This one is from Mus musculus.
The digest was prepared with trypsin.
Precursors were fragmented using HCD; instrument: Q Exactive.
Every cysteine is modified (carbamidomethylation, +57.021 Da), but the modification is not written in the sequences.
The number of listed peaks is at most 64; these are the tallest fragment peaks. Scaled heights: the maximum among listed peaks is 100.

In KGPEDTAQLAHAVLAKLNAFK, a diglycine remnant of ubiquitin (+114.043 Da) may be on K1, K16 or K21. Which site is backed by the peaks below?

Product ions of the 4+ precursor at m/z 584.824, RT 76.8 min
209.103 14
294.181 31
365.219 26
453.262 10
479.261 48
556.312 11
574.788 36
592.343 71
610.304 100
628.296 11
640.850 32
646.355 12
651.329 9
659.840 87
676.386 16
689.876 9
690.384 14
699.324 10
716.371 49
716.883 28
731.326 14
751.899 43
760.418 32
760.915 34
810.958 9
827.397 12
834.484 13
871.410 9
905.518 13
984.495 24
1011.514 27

What is seen for y2 at 294.181, y3 at 365.219 and y5 at 592.343 fits K16 and does not fit K21. When tested against b12++ at 610.304, b13++ at 659.840 and b14++ at 716.371, the placement at K16 holds and the placement at K1 does not. Modified at K16: KGPEDTAQLAHAVLAK[+114.0429]LNAFK.

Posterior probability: 0.99
Ions assigned:
209.103	int AH
294.181	y2
365.219	y3
453.262	y7++
479.261	y4
574.788	b11++
592.343	y5
610.304	b12++
628.296	b6
651.329	b13-NH3++
659.840	b13++
690.384	y12-NH3++
699.324	b7
716.371	b14++
751.899	b15++
810.958	y14-NH3++
827.397	b8
834.484	y6
905.518	y7
1011.514	b10